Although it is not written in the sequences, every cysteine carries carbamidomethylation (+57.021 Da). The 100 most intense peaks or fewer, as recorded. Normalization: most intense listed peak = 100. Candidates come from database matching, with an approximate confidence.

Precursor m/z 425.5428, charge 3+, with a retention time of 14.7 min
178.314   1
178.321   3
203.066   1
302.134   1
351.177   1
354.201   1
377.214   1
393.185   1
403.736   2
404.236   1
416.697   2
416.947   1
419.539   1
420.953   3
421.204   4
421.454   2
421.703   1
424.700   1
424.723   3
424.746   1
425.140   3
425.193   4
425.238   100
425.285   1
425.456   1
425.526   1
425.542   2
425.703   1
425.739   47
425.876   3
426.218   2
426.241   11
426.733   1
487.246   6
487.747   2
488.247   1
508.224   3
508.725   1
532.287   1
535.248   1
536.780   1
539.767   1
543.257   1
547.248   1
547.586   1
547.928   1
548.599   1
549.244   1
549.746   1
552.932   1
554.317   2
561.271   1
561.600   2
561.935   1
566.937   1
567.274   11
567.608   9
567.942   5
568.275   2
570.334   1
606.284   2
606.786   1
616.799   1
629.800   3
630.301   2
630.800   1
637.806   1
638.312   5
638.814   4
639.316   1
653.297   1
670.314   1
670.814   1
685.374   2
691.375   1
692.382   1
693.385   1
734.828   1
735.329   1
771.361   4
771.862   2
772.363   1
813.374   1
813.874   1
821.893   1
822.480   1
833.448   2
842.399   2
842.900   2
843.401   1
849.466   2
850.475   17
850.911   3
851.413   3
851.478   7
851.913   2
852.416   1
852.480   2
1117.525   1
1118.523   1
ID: SDVPGAHTYATR [90%]
PTMs: none
Order not fixed by the main ion series: S1-D2, P4-T11
Assignments: 203.066 b2; 302.134 b3; 419.539 precursor-H2O 3+; 425.542 precursor 3+; 425.876 precursor 3+ iso1; 487.246 y9 2+; 487.747 y9 2+ iso1; 488.247 y9 2+ iso2; 536.780 y10 2+; 637.806 precursor 2+; 1117.525 c11; 1118.523 c11 iso1

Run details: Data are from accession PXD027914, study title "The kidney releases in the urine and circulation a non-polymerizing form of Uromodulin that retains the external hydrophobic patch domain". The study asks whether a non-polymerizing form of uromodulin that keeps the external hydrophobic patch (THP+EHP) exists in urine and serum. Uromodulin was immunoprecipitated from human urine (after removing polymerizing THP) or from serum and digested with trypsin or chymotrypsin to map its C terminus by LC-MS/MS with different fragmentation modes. Conditions of this sample: organism: Homo sapiens; method: Orbitrap Fusion Lumos, trypsin digest, EThcD. The digestion used trypsin. Fragmented by EThcD.